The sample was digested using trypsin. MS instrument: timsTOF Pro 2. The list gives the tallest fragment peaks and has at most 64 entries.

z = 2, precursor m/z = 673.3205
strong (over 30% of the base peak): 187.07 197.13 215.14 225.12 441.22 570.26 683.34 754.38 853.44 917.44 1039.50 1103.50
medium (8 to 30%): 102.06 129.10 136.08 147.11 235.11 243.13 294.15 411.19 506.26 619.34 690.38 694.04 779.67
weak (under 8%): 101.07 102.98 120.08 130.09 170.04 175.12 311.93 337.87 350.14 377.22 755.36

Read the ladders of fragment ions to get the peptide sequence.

With m/z 673.3205 and charge 2+, the precursor has a neutral mass of 1344.626 Da.

y ladder, starting at 19.018 for water plus a proton, read from the C-terminus:
y1 147.11: +128.09 = K
y2 294.15: +147.04 = M(+15.99)
y3 441.22: +147.07 = F
y4 570.26: +129.04 = E
y5 683.34: +113.08 = L/I
y6 754.38: +71.04 = A
y7 917.44: +163.06 = Y
y? 1103.50: +186.06 = tentatively W, or A + D, or E + G, order unknown
The last y ion falls 242.13 short of MH+, which corresponds to tentatively E + L/I, or K + N, order unknown

Reading, N- to C-terminus: (242.13 Da)(186.06 Da)YALEFM[Oxidation]K (unresolved stretches are given as masses). Each L may be isoleucine.

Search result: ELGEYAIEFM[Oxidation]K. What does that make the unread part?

242.13 Da is EL, whose residues add up to 242.127.
186.06 Da is GE, whose residues add up to 186.064.
Calculated mass 1344.627 Da; observed 1344.626 Da.

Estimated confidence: 0.99
Ion assignments:
a1: 102.06
imm. F: 120.08
y1-18: 129.10
y1-17: 130.09
imm. Y: 136.08
y1: 147.11
int GE: 187.07
a2: 215.14
b2-18: 225.12
int YA: 235.11
b2: 243.13
y2: 294.15
int GEY: 350.14
y3-64: 377.22
b4-18: 411.19
y3: 441.22
y4-64: 506.26
y4: 570.26
y5-64: 619.34
y5: 683.34
y6-64: 690.38
y6: 754.38
y7-64: 853.44
y7: 917.44
y9-64: 1039.50
y9: 1103.50